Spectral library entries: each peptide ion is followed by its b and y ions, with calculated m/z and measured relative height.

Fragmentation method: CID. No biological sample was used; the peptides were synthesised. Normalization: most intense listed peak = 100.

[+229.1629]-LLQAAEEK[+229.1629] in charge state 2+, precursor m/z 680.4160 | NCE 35
343.25 82 b1
376.28 72 y1
452.75 1 y6²⁺
456.34 69 b2
505.32 64 y2
584.40 89 b3
634.36 40 y3
655.43 64 b4
705.40 72 y4
726.47 39 b5
776.44 96 y5
855.51 54 b6
904.49 69 y6
984.56 56 b7
1017.58 100 y7

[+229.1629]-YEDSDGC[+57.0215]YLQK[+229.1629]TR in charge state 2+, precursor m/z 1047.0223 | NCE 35
393.23 6 b1
522.28 12 b2
627.84 24 y8²⁺
633.42 4 y3
637.30 47 b3
724.34 4 b4
728.87 31 y10²⁺
761.48 8 y4
786.39 8 y11²⁺
839.36 94 b5
874.57 8 y5
896.38 4 b6
909.44 4 b11²⁺
959.97 10 b12²⁺
1037.63 24 y6
1056.41 4 b7
1197.66 2 y7
1219.48 4 b8
1254.68 100 y8
1332.56 4 b9
1369.71 4 y9
1456.74 47 y10
1460.62 6 b10
1571.77 8 y11
1700.81 4 y12
1817.88 2 b11
1918.93 4 b12

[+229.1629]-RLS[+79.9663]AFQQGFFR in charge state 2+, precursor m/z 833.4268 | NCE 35
322.19 10 y2
386.27 51 b1
391.70 3 y6²⁺
442.73 2 b5²⁺
465.24 6 y7²⁺
469.26 7 y3
499.36 49 b2
500.75 8 y8²⁺
506.76 10 b6²⁺
526.28 32 y4
570.79 12 b7²⁺
584.25 6 y9²⁺
599.30 3 b8²⁺
640.79 12 y10²⁺
654.34 37 y5
666.35 9 b3
672.84 10 b9²⁺
737.39 27 b4
746.37 34 b10²⁺
782.39 60 y6
884.46 29 b5
929.46 46 y7
1000.50 100 y8
1012.52 28 b6
1140.58 19 b7
1167.50 36 y9
1197.60 6 b8
1280.58 7 y10
1344.67 9 b9
1491.73 18 b10

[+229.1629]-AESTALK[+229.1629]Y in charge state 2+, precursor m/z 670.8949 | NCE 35
301.21 11 b1
430.25 20 b2
517.28 6 b3
520.79 2 y7²⁺
539.34 15 y2
580.36 100 b7²⁺
618.33 11 b4
652.42 7 y3
689.37 8 b5
723.46 7 y4
802.45 7 b6
824.51 5 y5
911.54 11 y6
1040.58 5 y7

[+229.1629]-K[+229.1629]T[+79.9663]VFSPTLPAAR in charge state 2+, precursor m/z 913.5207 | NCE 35
317.19 4 y3
414.25 36 y4
527.33 20 y5
587.43 34 b1
599.84 2 b6²⁺
620.31 5 y11²⁺
628.38 9 y6
706.90 10 b8²⁺
725.43 100 y7
768.44 3 b2
790.95 10 b10²⁺
812.46 36 y8
826.46 11 b11²⁺
867.51 11 b3
959.53 34 y9
1014.58 17 b4
1058.60 62 y10
1101.61 6 b5
1198.66 4 b6
1239.61 5 y11
1299.71 5 b7
1412.80 9 b8
1580.89 1 b10
1651.92 6 b11

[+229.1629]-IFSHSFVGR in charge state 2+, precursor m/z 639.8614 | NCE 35
232.14 3 y2
331.21 3 y3
343.25 44 b1
357.71 12 b4²⁺
401.23 44 b5²⁺
468.74 2 y8²⁺
474.76 22 b6²⁺
478.28 8 y4
490.32 24 b2
524.29 19 b7²⁺
552.81 11 b8²⁺
565.31 18 y5
577.35 23 b3
702.37 20 y6
714.41 14 b4
789.40 34 y7
801.45 12 b5
936.47 100 y8
948.51 10 b6
1047.58 8 b7
1104.60 18 b8

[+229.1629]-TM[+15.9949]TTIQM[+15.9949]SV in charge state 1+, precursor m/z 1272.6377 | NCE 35
478.25 6 b2
480.21 2 y4
579.30 10 b3
593.30 1 y5
680.35 44 b4
694.34 1 y6
793.43 100 b5
795.39 3 y7
921.49 97 b6
942.43 6 y8
1068.53 61 b7
1155.56 51 b8